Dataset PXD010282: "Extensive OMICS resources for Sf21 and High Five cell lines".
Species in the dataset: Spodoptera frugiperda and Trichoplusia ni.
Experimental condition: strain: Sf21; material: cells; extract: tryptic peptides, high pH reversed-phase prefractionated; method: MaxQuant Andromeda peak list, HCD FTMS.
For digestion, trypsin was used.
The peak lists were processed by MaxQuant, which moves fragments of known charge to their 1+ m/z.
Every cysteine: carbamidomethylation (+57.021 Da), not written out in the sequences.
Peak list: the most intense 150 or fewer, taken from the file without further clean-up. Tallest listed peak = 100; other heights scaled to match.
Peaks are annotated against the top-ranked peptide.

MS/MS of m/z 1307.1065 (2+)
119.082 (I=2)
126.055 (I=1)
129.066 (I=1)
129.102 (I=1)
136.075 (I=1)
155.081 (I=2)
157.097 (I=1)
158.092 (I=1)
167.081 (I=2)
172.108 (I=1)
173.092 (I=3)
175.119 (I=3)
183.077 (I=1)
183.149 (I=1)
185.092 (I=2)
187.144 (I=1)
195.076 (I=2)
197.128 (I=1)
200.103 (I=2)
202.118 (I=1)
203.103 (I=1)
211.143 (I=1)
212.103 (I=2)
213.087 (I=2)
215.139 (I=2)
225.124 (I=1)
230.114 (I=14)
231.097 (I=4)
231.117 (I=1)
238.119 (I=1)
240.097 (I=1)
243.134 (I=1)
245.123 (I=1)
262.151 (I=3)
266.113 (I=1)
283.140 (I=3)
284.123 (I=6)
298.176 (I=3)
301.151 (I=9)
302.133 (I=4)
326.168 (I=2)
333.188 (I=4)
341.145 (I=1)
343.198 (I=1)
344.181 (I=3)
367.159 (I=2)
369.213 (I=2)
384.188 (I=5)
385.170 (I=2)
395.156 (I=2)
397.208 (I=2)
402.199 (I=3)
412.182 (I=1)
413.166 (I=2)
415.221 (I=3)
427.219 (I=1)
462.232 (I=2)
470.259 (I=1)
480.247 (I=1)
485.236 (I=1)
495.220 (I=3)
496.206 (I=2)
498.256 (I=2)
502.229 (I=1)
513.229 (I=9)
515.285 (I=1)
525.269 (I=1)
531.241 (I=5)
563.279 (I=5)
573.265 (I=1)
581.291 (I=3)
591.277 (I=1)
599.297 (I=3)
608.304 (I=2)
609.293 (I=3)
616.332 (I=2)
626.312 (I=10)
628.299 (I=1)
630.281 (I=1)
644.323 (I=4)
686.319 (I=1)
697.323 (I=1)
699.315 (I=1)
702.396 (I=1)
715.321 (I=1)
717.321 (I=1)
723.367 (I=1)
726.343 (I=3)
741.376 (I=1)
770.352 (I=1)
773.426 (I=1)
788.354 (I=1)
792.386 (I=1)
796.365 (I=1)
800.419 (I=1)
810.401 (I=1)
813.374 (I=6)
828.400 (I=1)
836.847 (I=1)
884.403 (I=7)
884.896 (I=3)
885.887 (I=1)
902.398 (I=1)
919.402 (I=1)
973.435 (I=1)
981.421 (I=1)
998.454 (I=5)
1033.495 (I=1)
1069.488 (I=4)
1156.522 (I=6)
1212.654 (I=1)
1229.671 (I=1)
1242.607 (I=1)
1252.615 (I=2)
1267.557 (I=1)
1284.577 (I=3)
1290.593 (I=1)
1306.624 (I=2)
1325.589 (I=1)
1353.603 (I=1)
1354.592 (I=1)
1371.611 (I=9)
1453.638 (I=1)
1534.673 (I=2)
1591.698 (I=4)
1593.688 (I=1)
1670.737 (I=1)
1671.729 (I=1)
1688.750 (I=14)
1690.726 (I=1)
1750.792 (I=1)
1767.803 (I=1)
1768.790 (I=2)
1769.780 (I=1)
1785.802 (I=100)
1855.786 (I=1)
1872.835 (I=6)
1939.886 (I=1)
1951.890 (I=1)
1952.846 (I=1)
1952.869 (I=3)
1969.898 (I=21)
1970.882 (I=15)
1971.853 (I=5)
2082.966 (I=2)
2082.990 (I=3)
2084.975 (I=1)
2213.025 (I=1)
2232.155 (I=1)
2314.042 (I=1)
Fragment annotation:
m/z 175.12: y1
m/z 262.15: y2
m/z 333.19: y3
m/z 462.23: y4
m/z 563.28: y5
m/z 726.34: y6
m/z 813.37: y7
m/z 884.40: y8
m/z 998.45: y9
m/z 1069.49: y10
m/z 1156.52: y11
m/z 1284.58: y12
m/z 1371.61: y13
m/z 1534.67: y14
m/z 1591.70: y15
m/z 1688.75: y16
m/z 1785.80: y17
m/z 1872.84: y18
m/z 1969.90: y19
m/z 2082.97: y20
m/z 230.11: b2
m/z 301.15: b3
m/z 402.20: b4
m/z 531.24: b5
m/z 644.32: b6
m/z 741.38: b7
m/z 1242.61: b12
m/z 158.09: y1-17
m/z 245.12: y2-17
m/z 981.42: y9-17
m/z 1267.56: y12-17
m/z 1353.60: y13-18
m/z 1670.74: y16-18
m/z 1767.80: y17-18
m/z 1768.79: y17-17
m/z 1951.89: y19-18
m/z 1952.87: y19-17
m/z 212.10: b2-18
m/z 213.09: b2-17
m/z 283.14: b3-18
m/z 284.12: b3-17
m/z 384.19: b4-18
m/z 385.17: b4-17
m/z 513.23: b5-18
m/z 626.31: b6-18
m/z 723.37: b7-18
m/z 810.40: b8-18
m/z 202.12: a2
m/z 616.33: a6
m/z 155.08: internal PG
m/z 157.10: internal PS-28
m/z 167.08: internal PS-18
m/z 172.11: internal QA-28
m/z 173.09: internal AT
m/z 183.15: internal LP-28
m/z 185.09: internal PS
m/z 200.10: internal QA
m/z 203.10: internal TE-28
m/z 211.14: internal LP
m/z 215.14: internal EL-28
m/z 225.12: internal EL-18
m/z 231.10: internal TE
m/z 243.13: internal EL
m/z 298.18: internal LPS
m/z 302.13: internal ATE
m/z 344.18: internal TEL
m/z 415.22: internal ATEL
m/z 427.22: internal ELPS
m/z 502.23: internal PPGYS
m/z 136.08: Y immonium
m/z 231.12: b2 13C
m/z 1671.73: y16-18 13C
m/z 1769.78: y17-17 13C
What it could be:
* TQATELPSPPGYSQSANASYTEASR, 0.99
Modifications: none | Formula: C110H169N31O43 | Bonds covered: 23 of 24 | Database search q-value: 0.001 | From protein: ER membrane protein complex subunit 4 (LOC118273506, A0A9R0DB06) | Residues: 22-46 | Measured neutral mass: 2612.198 Da | Order not fixed by the main ion series: T1-Q2